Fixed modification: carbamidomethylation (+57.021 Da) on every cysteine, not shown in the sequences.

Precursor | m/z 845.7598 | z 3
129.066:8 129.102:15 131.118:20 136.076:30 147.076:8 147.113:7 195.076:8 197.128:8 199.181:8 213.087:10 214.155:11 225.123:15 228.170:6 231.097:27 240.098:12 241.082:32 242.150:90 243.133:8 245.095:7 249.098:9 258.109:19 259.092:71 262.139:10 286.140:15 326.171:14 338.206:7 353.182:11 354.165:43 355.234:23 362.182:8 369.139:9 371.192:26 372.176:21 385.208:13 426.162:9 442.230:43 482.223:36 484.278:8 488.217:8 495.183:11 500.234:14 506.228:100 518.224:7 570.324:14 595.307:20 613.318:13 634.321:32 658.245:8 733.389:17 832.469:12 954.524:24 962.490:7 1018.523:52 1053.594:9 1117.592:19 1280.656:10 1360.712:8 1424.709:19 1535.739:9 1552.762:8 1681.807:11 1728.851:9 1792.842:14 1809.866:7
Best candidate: EELQLLQEQGSYVGEVVKPM[Oxidation]DK (confidence 0.99)
Modified residues: oxidation on M20 | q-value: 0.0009 | Neutral mass: 2534.258 Da | Order not fixed by the main ion series: G10-S11, G14-V16, P19-M20
What each peak is: y4+ 506.228, int(LQ) 242.150, b2+ 259.092, y9+ 1018.523, b3-H2O+ 354.165, y4-CH4SO+ 442.230, b4-H2O+ 482.223, b2-H2O+ 241.082, y5+ 634.321, imm. Y 136.076, a2+ 231.097, int(ELQ) 371.192, y9-CH4SO+ 954.524, int(LQL) 355.234, b3+ 372.176, b5-H2O+ 595.307, y10+ 1117.592, y13+ 1424.709, int(QE) 258.109, y6+ 733.389, int(VGE) 286.140, int(EL-H2O) 225.123, y1-H2O+ 129.102, b4+ 500.234, y5-CH4SO+ 570.324, y16-NH3+ 1792.842, b5+ 613.318, int(VGEV) 385.208, int(QE-H2O) 240.098, int(LQ-CO) 214.155, y15+ 1681.807, int(ELQ-H2O) 353.182, y2+ 262.139, y11+ 1280.656, y10-CH4SO+ 1053.594, y14-NH3+ 1535.739, int(ELQL) 484.278, y14+ 1552.762, y13-CH4SO+ 1360.712, int(EL) 243.133, y4-H2O+ 488.217, y1+ 147.113, y16+ 1809.866, int(PM[Oxidation]) 245.095, int(VK) 228.170

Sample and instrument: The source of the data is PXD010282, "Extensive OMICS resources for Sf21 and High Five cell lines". Species listed for the study: Spodoptera frugiperda and Trichoplusia ni. Experimental condition: strain: Sf21; material: cells; extract: tryptic peptides, high pH reversed-phase prefractionated; method: MaxQuant Andromeda peak list, HCD FTMS. Digestion: trypsin. These are deconvoluted peaks, so an ion of higher charge, the precursor included, can appear at its 1+ m/z.